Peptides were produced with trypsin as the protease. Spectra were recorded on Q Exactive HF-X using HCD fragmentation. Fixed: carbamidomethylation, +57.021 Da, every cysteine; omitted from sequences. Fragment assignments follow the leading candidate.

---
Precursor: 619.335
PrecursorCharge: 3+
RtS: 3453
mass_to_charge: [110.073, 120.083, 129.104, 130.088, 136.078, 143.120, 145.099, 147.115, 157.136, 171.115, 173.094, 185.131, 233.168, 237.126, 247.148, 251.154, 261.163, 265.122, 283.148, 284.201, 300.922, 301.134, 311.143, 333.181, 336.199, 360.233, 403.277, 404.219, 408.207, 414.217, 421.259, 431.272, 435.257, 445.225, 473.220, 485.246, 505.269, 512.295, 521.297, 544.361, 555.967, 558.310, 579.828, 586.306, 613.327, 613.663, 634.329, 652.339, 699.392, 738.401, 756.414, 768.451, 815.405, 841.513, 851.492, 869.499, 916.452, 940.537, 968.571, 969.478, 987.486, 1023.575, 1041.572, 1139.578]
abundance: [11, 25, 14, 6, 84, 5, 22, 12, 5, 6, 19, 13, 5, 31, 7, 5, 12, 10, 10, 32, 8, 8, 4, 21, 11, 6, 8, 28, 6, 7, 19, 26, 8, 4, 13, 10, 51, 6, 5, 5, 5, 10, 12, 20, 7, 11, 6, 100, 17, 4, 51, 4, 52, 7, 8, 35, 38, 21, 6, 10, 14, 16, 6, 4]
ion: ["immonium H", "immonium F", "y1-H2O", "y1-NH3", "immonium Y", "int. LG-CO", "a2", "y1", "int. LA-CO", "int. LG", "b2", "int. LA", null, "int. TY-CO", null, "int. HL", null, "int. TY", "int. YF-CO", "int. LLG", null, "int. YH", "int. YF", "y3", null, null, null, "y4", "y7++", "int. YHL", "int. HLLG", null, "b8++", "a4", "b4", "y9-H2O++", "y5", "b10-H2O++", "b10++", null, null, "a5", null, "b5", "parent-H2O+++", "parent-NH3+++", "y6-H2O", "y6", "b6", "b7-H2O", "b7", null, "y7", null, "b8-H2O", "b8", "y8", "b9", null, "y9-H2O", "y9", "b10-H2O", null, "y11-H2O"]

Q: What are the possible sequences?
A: TAYHLLGLATYFTAGEK
Certainty: 99%
Not ruled out: none